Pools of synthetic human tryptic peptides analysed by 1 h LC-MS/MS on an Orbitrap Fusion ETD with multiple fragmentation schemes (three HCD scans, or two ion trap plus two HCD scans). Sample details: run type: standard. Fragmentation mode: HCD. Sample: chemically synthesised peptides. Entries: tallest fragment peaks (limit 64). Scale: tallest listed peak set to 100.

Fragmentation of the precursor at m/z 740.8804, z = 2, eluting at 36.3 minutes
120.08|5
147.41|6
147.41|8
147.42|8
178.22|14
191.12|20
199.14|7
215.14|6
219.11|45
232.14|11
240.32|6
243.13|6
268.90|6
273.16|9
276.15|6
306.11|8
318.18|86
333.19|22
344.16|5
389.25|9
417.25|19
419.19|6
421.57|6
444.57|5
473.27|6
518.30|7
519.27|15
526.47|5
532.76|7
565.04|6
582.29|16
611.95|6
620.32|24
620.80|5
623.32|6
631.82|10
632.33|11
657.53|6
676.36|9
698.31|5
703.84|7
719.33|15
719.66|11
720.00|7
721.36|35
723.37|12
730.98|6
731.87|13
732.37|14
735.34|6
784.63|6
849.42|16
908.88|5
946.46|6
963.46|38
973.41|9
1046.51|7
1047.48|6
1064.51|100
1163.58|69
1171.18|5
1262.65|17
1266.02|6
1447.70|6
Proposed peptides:
1. AFVVTNQTTWTGR (confidence 0.99)
PTMs: none; Calculated mass: 1479.7470 Da; Error: -0.5 ppm; Order not fixed by the main ion series: A1-F2, G12-R13
Fragment assignments:
imm(F): 120.08
a2: 191.12
int VV: 199.14
b2: 219.11
y2: 232.14
b3: 318.18
y3: 333.19
a4: 389.25
b4: 417.25
b5: 518.30
y4: 519.27
y9++: 532.76
y10++: 582.29
y5: 620.32
y11-NH3++: 623.32
y11++: 631.82
y6: 721.36
precursor-H2O++: 731.87
precursor-NH3++: 732.37
y7: 849.42
y8: 963.46
y9-NH3: 1047.48
y9: 1064.51
y10: 1163.58
y11: 1262.65